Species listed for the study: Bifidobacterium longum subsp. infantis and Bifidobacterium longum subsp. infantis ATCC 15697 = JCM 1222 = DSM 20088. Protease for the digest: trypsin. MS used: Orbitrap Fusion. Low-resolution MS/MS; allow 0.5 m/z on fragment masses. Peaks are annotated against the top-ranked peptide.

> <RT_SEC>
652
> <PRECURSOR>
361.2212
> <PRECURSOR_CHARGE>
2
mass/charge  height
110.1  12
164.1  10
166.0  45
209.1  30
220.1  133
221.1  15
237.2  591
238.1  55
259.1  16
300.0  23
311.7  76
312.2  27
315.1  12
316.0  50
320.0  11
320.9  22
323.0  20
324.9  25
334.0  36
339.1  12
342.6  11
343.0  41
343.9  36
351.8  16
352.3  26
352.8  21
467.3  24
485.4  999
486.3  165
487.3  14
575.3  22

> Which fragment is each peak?
485.4 [y5]; 311.7 [y6(2+) +H]; 237.2 [b2 +VH]; 575.3 [b6]; 467.3 [y5-H2O]; 220.1 [b2-NH3]; 209.1 [a2]; 352.3 [parent-H2O(2+)]

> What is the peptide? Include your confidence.
1. VHPGLAK 98%

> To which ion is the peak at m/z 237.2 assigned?
The peak at m/z 237.2 is b2: the first 2 residues (VH), charge 1+.